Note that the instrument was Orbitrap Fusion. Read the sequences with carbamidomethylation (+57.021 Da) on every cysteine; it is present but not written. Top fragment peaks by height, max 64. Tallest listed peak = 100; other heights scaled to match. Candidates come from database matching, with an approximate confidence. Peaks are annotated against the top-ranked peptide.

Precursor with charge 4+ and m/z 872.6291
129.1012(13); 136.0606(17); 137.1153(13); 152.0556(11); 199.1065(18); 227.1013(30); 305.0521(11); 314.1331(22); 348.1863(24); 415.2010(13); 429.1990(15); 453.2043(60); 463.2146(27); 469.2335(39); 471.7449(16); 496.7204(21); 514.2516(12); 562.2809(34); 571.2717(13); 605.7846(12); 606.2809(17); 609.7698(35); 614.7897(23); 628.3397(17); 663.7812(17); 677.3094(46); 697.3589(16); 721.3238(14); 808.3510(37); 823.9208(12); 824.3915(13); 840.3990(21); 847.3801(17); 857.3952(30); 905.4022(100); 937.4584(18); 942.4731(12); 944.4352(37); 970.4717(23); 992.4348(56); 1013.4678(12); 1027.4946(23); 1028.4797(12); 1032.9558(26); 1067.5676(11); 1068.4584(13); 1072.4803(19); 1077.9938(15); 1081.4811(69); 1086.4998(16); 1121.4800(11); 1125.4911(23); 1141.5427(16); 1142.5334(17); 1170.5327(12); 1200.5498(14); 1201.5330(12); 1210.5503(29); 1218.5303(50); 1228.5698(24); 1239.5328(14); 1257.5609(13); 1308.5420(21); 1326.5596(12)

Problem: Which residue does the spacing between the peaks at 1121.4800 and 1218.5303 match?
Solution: Spacing 97.0503 -> proline (P), residue mass 97.0528.

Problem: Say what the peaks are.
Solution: 348.1863 y3+ +NSK; 463.2146 y4+ +D; 562.2809 y5+ +V; 677.3094 y6+ +D; 808.3510 y7+ +M; 905.4022 y8+ +P; 453.2043 y8++; 992.4348 y9+ +S; 496.7204 y9++; 1121.4800 y10+ +E; 1218.5303 y11+ +P; 609.7698 y11++; 1032.9558 y18++; 1081.4811 y19++ +P; 721.3238 y19+++; 628.3397 b5+; 1068.4584 b8+ +S[Phospho]CL; 1239.5328 b10+ +GN; 1326.5596 b11+ +S; 663.7812 b11++; 129.1012 y1-H2O+; 1072.4803 y19-H2O++; 697.3589 b6-H3PO4+; 857.3952 b7-H3PO4+; 429.1990 b7-H3PO4++; 970.4717 b8-H3PO4+; 514.2516 b9-H3PO4++; 1141.5427 b10-H3PO4+; 571.2717 b10-H3PO4++; 1228.5698 b11-H3PO4+; 1308.5420 b11-H2O+; 614.7897 b11-H3PO4++; 1086.4998 b19-H3PO4++; 199.1065 internal EP-CO; 227.1013 internal EP; 314.1331 internal SEP; 1142.5334 b10-H3PO4+ iso1

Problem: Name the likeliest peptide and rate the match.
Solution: LTRQES[Phospho]CLGNSPPFEKESEPESPMDVDNSK
Conf.: very likely, 95%

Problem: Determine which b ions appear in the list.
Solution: b5, b8, b10 and b11.

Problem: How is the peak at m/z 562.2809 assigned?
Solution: m/z 562.2809 is assigned as y5+, that is, the last 5 residues (VDNSK), charge 1+.

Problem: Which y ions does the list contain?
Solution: y3, y4, y5, y6, y7, y8, y9, y10, y11, y18 and y19.